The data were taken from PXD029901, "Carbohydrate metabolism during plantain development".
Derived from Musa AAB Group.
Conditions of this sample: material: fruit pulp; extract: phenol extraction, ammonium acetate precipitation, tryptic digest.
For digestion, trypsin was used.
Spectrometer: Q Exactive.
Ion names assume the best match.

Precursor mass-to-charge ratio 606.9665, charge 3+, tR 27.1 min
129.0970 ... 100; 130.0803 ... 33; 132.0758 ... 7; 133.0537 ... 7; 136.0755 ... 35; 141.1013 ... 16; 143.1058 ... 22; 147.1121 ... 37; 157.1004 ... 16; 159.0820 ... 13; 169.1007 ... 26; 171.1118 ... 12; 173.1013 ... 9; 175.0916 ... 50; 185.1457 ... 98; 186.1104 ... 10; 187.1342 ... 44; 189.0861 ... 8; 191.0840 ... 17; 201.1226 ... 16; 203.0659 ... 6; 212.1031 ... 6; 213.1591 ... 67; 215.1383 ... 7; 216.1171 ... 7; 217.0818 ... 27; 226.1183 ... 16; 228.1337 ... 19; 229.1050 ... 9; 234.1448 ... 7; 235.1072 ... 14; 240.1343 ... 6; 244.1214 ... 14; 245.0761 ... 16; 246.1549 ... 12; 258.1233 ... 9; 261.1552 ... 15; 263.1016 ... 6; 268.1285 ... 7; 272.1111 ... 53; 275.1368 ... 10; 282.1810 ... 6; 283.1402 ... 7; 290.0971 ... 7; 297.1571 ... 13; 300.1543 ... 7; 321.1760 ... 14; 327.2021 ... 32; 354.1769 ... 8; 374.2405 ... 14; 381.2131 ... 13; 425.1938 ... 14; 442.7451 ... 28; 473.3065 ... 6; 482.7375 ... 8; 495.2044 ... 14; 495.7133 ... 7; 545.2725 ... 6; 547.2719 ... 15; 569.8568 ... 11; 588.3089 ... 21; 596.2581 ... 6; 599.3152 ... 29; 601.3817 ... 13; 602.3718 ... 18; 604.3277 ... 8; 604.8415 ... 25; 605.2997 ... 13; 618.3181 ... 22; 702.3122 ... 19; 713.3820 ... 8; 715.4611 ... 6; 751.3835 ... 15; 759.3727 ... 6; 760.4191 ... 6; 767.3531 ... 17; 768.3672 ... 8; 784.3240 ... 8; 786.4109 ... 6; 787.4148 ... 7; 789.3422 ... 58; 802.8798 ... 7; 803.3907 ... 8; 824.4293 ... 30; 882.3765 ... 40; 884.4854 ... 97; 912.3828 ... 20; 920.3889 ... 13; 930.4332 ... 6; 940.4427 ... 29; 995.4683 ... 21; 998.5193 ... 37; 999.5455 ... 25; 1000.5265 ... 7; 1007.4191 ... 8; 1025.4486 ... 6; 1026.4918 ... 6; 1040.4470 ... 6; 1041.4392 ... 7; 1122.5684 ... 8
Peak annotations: 147.1121 -> y1 +K, 234.1448 -> y2 +S, 381.2131 -> y3 +F, 767.3531 -> y6 +EEQ, 882.3765 -> y7 +D, 995.4683 -> y8 +I, 599.3152 -> b6, 824.4293 -> b8 +PQ
Peptide call: KGVEQGPQIDEEQFSK
Estimated probability: 90%
Elemental formula: C78H123N21O29
Calculated monoisotopic mass: 1817.8796 Da
Mass error: -1.0 ppm
Measured neutral mass: 1817.878 Da
Probably co-isolated: VLNPNAEVLNK, charge 2, m/z 605.84; its peaks: 213.1591 -> b2, 261.1552 -> y2, 327.2021 -> b3, 374.2405 -> y3, 473.3065 -> y4, 884.4854 -> y8, 998.5193 -> y9